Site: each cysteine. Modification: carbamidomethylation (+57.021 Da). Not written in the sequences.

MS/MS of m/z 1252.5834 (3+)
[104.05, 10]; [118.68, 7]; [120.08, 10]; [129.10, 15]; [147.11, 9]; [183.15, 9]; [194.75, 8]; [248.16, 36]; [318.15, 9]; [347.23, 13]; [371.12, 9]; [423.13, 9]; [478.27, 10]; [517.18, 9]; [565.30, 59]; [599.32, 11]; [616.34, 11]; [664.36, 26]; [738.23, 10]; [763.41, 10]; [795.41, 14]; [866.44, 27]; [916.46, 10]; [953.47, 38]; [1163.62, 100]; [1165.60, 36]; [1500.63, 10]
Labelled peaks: y(1) at 147.11; y(2) at 248.16; y(3) at 347.23; y(4) at 478.27; y(5) at 565.30; y(6) at 664.36; y(7) at 795.41; y(8) at 866.44; y(9) at 953.47; y(11) at 1163.62; b(6) at 616.34; b(7) at 763.41; b(13) at 1500.63; y(1)-H2O at 129.10; b(6)-NH3 at 599.32; internal-MVS at 318.15; immonium M at 104.05; immonium F at 120.08
Putative peptide: GLFGQLFCDFGEEM[Oxidation]VLTDSNGEQPLSAMVSMVTK with an M+2 precursor (moderate) / GLFGQLFCDFGEEM[Oxidation]VLTDSN[Deamidated]GEQPLSAMVSMVTK with an M+1 precursor (very weak)
The 1 Da shift has two readings: isotope or deamidation.
Protein: Ubiquitin-like modifier-activating enzyme 1 (Uba1, Q02053); Residues: 193-226; Species: Mus musculus

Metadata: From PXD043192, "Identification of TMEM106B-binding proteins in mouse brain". The analysed material came from Mus musculus. Sample details: material: brain; extract: anti-TMEM106B immunoprecipitate. Digest: trypsin. Spectrometer: Q Exactive.